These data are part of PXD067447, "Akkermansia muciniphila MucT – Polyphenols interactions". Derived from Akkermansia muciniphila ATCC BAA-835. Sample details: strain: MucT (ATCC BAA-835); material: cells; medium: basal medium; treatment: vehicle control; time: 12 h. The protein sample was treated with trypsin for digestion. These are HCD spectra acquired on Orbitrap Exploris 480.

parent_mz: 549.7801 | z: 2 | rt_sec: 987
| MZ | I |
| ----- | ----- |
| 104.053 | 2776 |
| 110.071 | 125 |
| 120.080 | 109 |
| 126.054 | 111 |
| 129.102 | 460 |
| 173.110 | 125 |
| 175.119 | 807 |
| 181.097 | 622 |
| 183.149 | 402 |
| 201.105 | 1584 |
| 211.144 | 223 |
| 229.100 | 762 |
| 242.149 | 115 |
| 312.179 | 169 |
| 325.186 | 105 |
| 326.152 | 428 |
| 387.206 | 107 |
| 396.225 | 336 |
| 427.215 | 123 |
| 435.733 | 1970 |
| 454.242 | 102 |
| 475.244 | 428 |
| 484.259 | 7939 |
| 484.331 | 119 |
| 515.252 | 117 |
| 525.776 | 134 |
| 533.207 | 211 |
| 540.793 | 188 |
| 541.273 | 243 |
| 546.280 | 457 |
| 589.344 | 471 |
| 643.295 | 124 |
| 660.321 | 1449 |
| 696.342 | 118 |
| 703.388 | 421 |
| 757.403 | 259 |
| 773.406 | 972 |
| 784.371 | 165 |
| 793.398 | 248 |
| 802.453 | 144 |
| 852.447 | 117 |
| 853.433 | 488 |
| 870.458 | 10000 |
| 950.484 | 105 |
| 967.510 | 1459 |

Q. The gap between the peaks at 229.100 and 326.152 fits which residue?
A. The peaks are 97.052 apart, matching proline (P) with residue mass 97.053.

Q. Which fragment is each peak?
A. y1 +R = 175.119; y2 +H = 312.179; y3 +Y = 475.244; y4 +A = 546.280; y5 +N = 660.321; y6 +L = 773.406; y6++ = 387.206; y7 +P = 870.458; y7++ = 435.733; y8 +P = 967.510; y8++ = 484.259; b2 +MP = 229.100; b3 +P = 326.152; y5-NH3 = 643.295; y7-NH3 = 853.433; y7-NH3++ = 427.215; y8-NH3 = 950.484; a2 = 201.105; int PL-CO = 183.149; int PL = 211.144; int PLN = 325.186; int PLNA = 396.225; int PLNAYH = 696.342; M immonium = 104.053; H immonium = 110.071

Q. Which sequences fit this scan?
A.
- MPPLNAYHR [99%]

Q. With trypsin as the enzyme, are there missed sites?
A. No.

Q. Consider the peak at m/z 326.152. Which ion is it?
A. m/z: 326.152 | Ion: b3 | Description: the first 3 residues (MPP), charge 1+